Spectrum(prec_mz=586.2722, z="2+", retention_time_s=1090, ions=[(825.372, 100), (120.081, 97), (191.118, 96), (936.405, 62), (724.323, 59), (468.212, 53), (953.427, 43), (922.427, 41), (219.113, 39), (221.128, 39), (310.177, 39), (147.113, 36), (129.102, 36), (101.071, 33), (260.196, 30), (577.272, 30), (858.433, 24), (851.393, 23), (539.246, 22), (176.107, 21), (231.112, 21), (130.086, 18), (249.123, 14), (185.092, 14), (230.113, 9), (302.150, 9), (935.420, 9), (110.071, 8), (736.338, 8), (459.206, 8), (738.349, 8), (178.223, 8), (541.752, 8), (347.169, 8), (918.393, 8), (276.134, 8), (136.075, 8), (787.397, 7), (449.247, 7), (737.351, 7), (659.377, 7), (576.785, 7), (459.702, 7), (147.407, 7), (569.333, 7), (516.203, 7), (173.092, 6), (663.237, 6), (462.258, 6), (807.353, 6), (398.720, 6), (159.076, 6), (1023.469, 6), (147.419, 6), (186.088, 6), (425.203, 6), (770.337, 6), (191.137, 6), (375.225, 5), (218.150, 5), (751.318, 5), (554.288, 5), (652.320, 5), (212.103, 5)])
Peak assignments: 147.113 [y(1)]; 310.177 [y(2)]; 425.203 [y(3)]; 539.246 [y(4)]; 724.323 [y(6)]; 825.372 [y(7)]; 953.427 [y(8)]; 219.113 [b(2)]; 347.169 [b(3)]; 129.102 [y(1)-H2O]; 130.086 [y(1)-NH3]; 935.420 [y(8)-H2O]; 936.405 [y(8)-NH3]; 468.212 [y(8)-H2O(2+)]; 541.752 [y(9)-H2O(2+)]; 191.118 [a(2)]; 577.272 [p-H2O(2+)]; 159.076 [internal TG]; 186.088 [internal GQ]; 212.103 [internal QT-H2O]; 230.113 [internal QT]; 276.134 [internal FQ]; 101.071 [Q immonium]; 120.081 [F immonium]; 136.075 [Y immonium]
Plausible peptides: {"AFQTGQNDYK": "99%"}
PTMs: none
Molecular formula: C51H74N14O18
Bond coverage: 7 of 9
Precursor neutral mass: 1170.530 Da
Termini: one end was not made by the enzyme

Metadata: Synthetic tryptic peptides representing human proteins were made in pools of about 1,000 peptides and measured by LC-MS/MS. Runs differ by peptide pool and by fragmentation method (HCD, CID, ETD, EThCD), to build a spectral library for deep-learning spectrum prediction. Sample conditions: run type: standard; material: synthetic tryptic peptide pool. Acquisition: HCD on Orbitrap Fusion ETD. Origin: chemical peptide synthesis.